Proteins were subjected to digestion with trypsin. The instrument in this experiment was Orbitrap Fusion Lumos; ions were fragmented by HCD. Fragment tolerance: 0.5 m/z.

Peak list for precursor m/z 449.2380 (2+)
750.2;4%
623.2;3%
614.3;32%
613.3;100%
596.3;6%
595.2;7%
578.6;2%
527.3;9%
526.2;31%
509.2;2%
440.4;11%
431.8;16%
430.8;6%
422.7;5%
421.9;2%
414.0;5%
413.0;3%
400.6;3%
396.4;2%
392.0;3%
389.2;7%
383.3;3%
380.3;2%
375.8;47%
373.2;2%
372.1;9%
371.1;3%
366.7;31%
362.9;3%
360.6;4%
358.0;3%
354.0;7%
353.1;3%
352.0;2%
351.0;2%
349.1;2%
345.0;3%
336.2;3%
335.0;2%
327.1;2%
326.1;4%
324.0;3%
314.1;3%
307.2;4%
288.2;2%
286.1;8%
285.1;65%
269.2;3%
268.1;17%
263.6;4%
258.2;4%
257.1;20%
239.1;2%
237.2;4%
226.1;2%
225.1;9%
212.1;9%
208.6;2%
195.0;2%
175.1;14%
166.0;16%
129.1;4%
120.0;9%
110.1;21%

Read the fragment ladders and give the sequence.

Given a precursor m/z of 449.2380 and a charge of 2+, the neutral mass equals 896.461 Da.

y ions: C-terminus first, starting mass water plus a proton (19.018):
y1 175.1: +156.1 = R
y2 288.2: +113.1 = L/I
y3 389.2: +101.0 = T
y4 526.2: +137.0 = H
y5 613.3: +87.1 = S
Last y ion to whole peptide (MH+): 284.2 = tentatively F + H, or H + M(+15.99), or K/Q + R, order unknown

Here is the b series, read from the N-terminus and starting from a proton (1.007):
b2 285.1: +284.1 = tentatively F + H, or H + M(+15.99), or K/Q + R, order unknown
b3 372.1: +87.0 = S
b4 509.2: +137.1 = H
From the final b ion to the full peptide (MH+, water subtracted): 370.3 = an unresolved gap

Result: {284.1}SHTLR, incomplete where a mass is shown. I and L are not distinguished.

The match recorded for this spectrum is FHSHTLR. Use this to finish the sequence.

FH weighs 284.127, for the gap of 284.1.
Whole peptide: calculated 896.462 Da, measured 896.461.

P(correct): 0.99
Annotation:
110.1,Imm-H
175.1,y(1)
257.1,a(2)
268.1,b(2)-NH3
285.1,b(2)
288.2,y(2)
307.2,y(5)(2+)
366.7,y(6)-H2O(2+)
372.1,b(3)
373.2,b(3)+i
375.8,y(6)(2+)
389.2,y(3)
440.4,precursor-H2O(2+)
509.2,b(4)
526.2,y(4)
527.3,y(4)+i
595.2,y(5)-H2O
613.3,y(5)
614.3,y(5)+i